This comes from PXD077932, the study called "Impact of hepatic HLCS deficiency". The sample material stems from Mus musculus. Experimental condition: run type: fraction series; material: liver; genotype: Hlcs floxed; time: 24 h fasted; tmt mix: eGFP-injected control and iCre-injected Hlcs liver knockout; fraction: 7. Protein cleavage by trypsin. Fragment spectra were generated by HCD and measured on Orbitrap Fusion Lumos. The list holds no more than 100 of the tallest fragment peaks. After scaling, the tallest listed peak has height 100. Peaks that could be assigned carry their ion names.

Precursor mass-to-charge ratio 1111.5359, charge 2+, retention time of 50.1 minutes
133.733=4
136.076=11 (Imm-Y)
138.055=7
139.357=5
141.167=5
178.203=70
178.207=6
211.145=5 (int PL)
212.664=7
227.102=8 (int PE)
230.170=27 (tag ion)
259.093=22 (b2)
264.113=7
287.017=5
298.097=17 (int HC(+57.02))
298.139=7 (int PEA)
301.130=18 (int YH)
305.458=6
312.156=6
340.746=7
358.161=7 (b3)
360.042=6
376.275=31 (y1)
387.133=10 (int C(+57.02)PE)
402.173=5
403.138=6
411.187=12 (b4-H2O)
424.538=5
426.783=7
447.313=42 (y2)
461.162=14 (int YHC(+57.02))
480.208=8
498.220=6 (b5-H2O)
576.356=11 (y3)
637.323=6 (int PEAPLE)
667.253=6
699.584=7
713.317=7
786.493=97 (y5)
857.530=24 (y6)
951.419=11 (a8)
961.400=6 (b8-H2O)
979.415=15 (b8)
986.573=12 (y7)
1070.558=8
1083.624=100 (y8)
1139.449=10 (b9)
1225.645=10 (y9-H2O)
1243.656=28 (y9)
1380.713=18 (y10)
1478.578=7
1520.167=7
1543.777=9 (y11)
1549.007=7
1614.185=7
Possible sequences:
1. EEVASYYHC(+57.02)PEAPLEAK(+229.16) 99%
Mods: carbamidomethylation on C9 and a TMT 6/10/11-plex tag on K17
Molecular formula: C96[13C]4H149N22[15N]O32S
Error: +0.4 ppm
Matched intensity: 72%
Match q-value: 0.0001
Protein: Tyrosine aminotransferase (Tat, Q8QZR1)
Observed mass: 2221.057 Da
Order taken from the database: A4-Y6, P13-L14